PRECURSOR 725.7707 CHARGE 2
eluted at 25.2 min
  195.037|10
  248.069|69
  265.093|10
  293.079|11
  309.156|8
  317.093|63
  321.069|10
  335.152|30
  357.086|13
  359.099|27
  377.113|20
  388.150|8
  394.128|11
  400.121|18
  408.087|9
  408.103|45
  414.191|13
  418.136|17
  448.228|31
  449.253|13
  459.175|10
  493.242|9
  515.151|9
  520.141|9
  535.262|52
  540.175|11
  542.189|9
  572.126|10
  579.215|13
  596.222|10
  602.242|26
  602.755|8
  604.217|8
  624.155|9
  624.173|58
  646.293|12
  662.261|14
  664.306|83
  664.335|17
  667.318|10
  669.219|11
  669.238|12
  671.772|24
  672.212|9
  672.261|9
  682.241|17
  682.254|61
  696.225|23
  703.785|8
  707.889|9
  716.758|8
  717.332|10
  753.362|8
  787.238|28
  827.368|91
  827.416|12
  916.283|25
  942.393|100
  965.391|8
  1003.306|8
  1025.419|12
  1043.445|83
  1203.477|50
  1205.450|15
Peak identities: 335.152 is y2+ +C[Carbamidomethyl]R, 448.228 is y3+ +L, 535.262 is y4+ +S, 664.306 is y5+ +E, 827.368 is y6+ +Y, 414.191 is y6++, 942.393 is y7+ +D, 1043.445 is y8+ +T, 1203.477 is y9+ +C[Carbamidomethyl], 602.242 is y9++, 682.254 is y10++ +C[Carbamidomethyl], 248.069 is b2+ +SC[Carbamidomethyl], 408.103 is b3+ +C[Carbamidomethyl], 624.173 is b5+ +TD, 787.238 is b6+ +Y, 916.283 is b7+ +E, 1003.306 is b8+ +S, 646.293 is y5-H2O+, 1025.419 is y8-H2O+, 716.758 is precursor-H2O++, 321.069 is int C[Carbamidomethyl]C[Carbamidomethyl], 359.099 is int C[Carbamidomethyl]TD-H2O, 377.113 is int C[Carbamidomethyl]TD, 540.175 is int C[Carbamidomethyl]TDY
Sequence: SC[Carbamidomethyl]C[Carbamidomethyl]TDYESLC[Carbamidomethyl]R
Match probability: 99%
Other candidates: nothing close
Modified residues: carbamidomethylation on C2, carbamidomethylation on C3 and carbamidomethylation on C10
Molecular formula: C55H87N17O23S3
Explained intensity: 65%
Measured neutral mass: 1449.527 Da

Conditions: Conditions of this sample: extract: PBS wash with protease inhibitors. Protein digestion was performed with trypsin. The data come from timsTOF Pro.